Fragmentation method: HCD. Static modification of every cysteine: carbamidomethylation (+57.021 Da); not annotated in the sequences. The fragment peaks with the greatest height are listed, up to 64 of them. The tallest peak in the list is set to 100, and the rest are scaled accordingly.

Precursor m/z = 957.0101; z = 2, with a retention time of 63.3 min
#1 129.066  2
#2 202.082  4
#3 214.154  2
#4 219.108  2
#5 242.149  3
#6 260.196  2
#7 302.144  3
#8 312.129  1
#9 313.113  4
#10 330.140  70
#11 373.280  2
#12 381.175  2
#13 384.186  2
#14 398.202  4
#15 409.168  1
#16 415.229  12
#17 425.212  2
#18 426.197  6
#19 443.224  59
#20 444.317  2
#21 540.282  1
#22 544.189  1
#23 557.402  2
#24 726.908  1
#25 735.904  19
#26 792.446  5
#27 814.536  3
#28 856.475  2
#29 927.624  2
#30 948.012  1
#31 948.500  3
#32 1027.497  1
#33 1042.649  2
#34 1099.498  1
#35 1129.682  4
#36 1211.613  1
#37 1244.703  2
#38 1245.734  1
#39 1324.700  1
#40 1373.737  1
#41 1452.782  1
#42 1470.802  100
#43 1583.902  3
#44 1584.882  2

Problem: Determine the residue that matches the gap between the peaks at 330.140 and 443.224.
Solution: The spacing of 113.084 matches leucine or isoleucine (L/I), whose residue mass is 113.084.

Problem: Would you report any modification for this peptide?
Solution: Nope.

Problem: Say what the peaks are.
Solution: {"260.20": "y_2 +IK", "373.28": "y_3 +L", "444.32": "y_4 +A", "557.40": "y_5 +I", "814.54": "y_8 +GTV", "927.62": "y_9 +L", "1042.65": "y_10 +D", "1129.68": "y_11 +S", "1244.70": "y_12 +D", "1373.74": "y_13 +E", "1470.80": "y_14 +P", "735.90": "y_14++", "792.45": "y_15++ +I", "856.48": "y_16++ +Q", "202.08": "b_2 +SN", "330.14": "b_3 +Q", "443.22": "b_4 +I", "540.28": "b_5 +P", "1452.78": "y_14-H2O", "312.13": "b_3-H2O", "313.11": "b_3-NH3", "425.21": "b_4-H2O", "426.20": "b_4-NH3", "302.14": "a_3", "415.23": "a_4", "948.01": "precursor-H2O++", "948.50": "precursor-NH3++", "214.15": "internal QI-CO", "242.15": "internal QI", "544.19": "internal PEDSD"}

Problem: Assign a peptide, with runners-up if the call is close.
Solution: SNQIPEDSDLGTVIALIK
Match confidence: 99%

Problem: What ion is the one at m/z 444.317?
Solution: You are looking at y_4 at m/z 444.317, which corresponds to the last 4 residues (ALIK), charge 1+.

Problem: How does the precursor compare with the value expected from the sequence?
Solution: theoretical_mz=957.0149; error=-5.1 ppm.

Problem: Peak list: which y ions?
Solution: y2, y3, y4, y5, y8, y9, y10, y11, y12, y13, y14, y15 and y16.